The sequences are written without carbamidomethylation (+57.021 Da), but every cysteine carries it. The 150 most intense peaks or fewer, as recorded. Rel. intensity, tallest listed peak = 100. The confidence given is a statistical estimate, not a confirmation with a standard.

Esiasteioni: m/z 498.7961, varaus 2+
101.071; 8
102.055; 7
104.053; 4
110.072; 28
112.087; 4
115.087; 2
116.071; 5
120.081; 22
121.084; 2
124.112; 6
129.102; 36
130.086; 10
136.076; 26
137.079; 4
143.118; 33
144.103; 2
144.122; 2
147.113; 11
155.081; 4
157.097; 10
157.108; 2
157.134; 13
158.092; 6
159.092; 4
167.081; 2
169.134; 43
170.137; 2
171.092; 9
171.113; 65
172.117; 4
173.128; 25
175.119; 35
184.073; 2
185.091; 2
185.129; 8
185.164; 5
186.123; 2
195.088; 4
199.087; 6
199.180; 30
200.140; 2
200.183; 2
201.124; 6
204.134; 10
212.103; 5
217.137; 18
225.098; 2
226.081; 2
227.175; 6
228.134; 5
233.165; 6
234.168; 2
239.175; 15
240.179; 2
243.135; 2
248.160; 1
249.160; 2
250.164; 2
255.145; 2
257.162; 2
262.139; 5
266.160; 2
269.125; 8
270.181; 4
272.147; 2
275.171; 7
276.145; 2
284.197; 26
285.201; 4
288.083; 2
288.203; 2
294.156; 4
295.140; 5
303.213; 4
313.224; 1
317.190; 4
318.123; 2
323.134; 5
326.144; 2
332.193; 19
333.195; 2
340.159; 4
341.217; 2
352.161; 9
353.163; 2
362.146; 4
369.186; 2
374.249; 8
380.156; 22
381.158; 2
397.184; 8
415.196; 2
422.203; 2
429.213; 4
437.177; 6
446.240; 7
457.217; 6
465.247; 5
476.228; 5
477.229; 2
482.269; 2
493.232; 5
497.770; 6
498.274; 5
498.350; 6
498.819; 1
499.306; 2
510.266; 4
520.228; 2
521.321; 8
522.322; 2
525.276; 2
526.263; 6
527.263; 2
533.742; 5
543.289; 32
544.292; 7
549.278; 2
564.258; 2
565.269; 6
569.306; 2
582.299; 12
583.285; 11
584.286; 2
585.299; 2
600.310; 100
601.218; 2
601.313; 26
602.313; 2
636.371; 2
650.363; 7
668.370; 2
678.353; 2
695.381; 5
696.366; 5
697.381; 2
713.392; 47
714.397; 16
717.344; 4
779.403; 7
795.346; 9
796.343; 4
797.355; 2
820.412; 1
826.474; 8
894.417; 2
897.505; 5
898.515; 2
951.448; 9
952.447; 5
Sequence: VAIIGPNGAGK
Chance of being right: 99%
Modified residues: none
Backbone bonds with an ion: 9 of 10
Species: Neurospora crassa
Peak labels: y(1) (147.113), y(2) (204.134), y(3) (275.171), y(4) (332.193), y(5) (446.240), y(6) (543.289), y(6)²⁺ (272.147), y(7) (600.310), y(8) (713.392), y(9) (826.474), b(2) (171.113), b(3) (284.197), y(1)-H2O (129.102), y(1)-NH3 (130.086), y(2)-H2O (186.123), y(3)-H2O (257.162), y(5)-NH3 (429.213), y(6)-NH3 (526.263), y(7)-NH3 (583.285), y(8)-NH3 (696.366), a(2) (143.118), int. GPN (269.125), int. GPNG (326.144), int. PNGA (340.159), int. PNGAG (397.184), a(2) isotope (144.122), b(2) isotope (172.117), b(3) isotope (285.201), y(4) isotope (333.195), y(6)-NH3 isotope (527.263), y(6) isotope (544.292), y(7)-NH3 isotope (584.286), y(7) isotope (601.313), y(7) 2nd isotope (602.313), y(8) isotope (714.397)

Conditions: Species of origin: Neurospora crassa. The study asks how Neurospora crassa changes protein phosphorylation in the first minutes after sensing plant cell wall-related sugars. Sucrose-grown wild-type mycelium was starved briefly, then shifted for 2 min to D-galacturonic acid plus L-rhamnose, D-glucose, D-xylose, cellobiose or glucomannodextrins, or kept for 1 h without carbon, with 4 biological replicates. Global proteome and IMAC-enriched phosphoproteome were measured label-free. Conditions of this sample: strain: FGSC 2489; genotype: wild type; medium: Vogel's salts, pre-grown on 2% sucrose; treatment: glucomannodextrins; dose: 2 mM; time: 2 minute. The digestion used trypsin. Instrument for these spectra: Q Exactive.